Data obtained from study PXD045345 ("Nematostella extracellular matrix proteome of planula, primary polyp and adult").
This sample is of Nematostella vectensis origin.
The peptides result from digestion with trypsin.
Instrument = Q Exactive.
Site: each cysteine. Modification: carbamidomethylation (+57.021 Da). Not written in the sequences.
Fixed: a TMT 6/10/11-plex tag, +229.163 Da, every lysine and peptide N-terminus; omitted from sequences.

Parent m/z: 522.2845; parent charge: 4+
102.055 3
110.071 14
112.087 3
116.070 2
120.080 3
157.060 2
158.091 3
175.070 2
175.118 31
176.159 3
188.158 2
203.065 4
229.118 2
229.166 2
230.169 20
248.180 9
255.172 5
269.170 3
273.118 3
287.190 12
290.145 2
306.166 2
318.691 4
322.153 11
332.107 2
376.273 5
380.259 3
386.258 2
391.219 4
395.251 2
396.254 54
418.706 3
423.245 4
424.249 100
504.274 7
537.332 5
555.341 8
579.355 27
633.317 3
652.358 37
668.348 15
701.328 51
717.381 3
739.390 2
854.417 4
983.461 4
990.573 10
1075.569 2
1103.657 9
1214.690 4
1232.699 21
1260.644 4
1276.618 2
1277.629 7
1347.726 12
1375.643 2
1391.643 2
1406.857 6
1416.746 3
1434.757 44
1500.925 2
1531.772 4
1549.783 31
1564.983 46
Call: GHIN[+0.9840]SDEIKETIDR
Est. probability: 0.99
Lower-ranked matches: nothing close
Chemical formula: C83[13C]8H150N22[15N]2O31
Backbone bonds with an ion: 12 of 13
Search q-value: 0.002
Species: Nematostella vectensis
Order not fixed by the main ion series: T11-I12
Matched peaks:
102.055	immonium E
110.071	immonium H
112.087	immonium R-NH3
158.091	y1-NH3
175.070	internal N[+0.9840]S-CO
175.118	y1
203.065	internal N[+0.9840]S
229.118	internal IN[+0.9840]
230.169	cleaved tag
269.170	b3²⁺
273.118	y2-NH3
287.190	b1
290.145	y2
332.107	internal SDE
396.254	a2
418.706	b6-H2O²⁺
424.249	b2
504.274	y4
537.332	b3
633.317	y5
652.358	b4
739.390	b5
854.417	b6
983.461	b7
990.573	y6
1103.657	y7
1214.690	y8-H2O
1232.699	y8
1347.726	y9
1416.746	y10-H2O
1434.757	y10
1531.772	y11-H2O
1549.783	y11